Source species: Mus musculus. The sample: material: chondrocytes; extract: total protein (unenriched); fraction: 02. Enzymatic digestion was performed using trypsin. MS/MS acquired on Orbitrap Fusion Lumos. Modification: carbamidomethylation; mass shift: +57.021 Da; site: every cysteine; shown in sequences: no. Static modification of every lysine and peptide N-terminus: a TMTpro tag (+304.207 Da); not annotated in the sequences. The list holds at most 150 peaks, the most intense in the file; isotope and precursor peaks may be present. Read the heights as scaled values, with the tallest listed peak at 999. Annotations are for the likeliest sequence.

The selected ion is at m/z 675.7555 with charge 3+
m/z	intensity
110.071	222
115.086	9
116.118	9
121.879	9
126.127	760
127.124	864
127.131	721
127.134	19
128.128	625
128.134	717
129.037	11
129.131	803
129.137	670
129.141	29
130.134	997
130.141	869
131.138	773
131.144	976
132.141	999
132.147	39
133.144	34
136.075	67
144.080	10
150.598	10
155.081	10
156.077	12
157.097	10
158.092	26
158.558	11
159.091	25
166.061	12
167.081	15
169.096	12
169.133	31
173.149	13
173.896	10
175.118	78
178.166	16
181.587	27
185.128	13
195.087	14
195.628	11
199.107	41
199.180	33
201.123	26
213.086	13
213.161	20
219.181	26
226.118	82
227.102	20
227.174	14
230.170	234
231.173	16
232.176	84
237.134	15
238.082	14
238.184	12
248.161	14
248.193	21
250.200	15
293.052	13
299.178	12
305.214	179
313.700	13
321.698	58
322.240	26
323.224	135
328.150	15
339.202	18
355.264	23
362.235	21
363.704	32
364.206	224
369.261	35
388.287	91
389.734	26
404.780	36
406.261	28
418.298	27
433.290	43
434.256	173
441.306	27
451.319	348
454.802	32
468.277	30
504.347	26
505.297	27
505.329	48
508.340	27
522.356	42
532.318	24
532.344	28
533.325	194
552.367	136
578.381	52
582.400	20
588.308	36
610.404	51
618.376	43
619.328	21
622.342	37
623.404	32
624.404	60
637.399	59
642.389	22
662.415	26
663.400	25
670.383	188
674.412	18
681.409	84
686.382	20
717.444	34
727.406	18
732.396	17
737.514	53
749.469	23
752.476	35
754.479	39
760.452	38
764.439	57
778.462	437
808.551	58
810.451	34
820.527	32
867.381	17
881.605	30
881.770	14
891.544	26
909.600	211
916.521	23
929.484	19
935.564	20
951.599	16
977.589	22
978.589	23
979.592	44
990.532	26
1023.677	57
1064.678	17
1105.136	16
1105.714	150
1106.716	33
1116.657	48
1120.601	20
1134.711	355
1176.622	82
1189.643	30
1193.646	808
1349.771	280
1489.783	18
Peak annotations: {"451.32": "y1 +K", "552.37": "y2 +T", "681.41": "y3 +E", "778.46": "y4 +P", "389.73": "y4(2+)", "891.54": "y5 +I", "1116.66": "y7 +PQ", "737.51": "b1 +K", "369.26": "b1(2+)", "808.55": "b2 +A", "404.78": "b2(2+)", "909.60": "b3 +T", "1134.71": "b5 +PQ", "624.40": "b6(2+) +I", "663.40": "y3-H2O", "760.45": "y4-H2O", "881.61": "a3", "1106.72": "a5", "328.15": "internal-PET", "339.20": "internal-PQI", "305.21": "intact tag", "126.13": "reporter", "127.12": "reporter", "127.13": "reporter", "127.13": "reporter", "128.13": "reporter", "128.13": "reporter", "129.13": "reporter", "129.14": "reporter", "129.14": "reporter", "130.13": "reporter", "130.14": "reporter", "131.14": "reporter", "131.14": "reporter", "132.14": "reporter", "132.15": "reporter", "133.14": "reporter"}
Rank 1: KATPQIPETK (prob. 0.99)
Modifications: only the fixed ones
Molecular formula: C73[13C]21H160N16[15N]6O25
Calculated mass: 2024.2452 Da
Intensity explained: 69%
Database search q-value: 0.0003
Source protein: Myb-binding protein 1A (Mybbp1a, Q7TPV4)
Order taken from the database: P4-Q5